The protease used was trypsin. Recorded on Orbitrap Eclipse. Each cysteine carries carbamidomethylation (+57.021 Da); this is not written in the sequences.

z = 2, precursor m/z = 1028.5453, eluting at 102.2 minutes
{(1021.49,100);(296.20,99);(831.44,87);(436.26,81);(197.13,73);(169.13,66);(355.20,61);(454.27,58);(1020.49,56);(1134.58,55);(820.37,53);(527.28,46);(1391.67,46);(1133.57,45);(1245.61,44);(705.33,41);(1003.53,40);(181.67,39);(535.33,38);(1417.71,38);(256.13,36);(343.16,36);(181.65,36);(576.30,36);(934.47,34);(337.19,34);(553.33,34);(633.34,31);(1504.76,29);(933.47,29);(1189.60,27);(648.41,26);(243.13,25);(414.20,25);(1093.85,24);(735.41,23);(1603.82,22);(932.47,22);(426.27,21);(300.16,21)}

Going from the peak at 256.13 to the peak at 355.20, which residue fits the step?
Between the peaks lies a gap of 99.07, matching valine (V), for which the residue mass is 99.07.

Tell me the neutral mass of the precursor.
That works out to 2055.076 Da: (m/z − 1.00728) × 2.

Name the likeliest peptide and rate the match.
SAPVVVLEQLSIDESDQVK
Probability correct: 99%

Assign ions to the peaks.
256.13 → b3
296.20 → internal-PVV
337.19 → b4-18
355.20 → b4
436.26 → b5-18
454.27 → b5
535.33 → b6-18
553.33 → b6
576.30 → y5
648.41 → b7-18
705.33 → y6
820.37 → y7
1020.49 → y9
1133.57 → y10
1134.58 → y10 isotope
Probably mixed in: GGIDLAILDGEATPTGGMGIAK (2+), giving b4 343.16, b6 527.28, y7 633.34, y9 831.44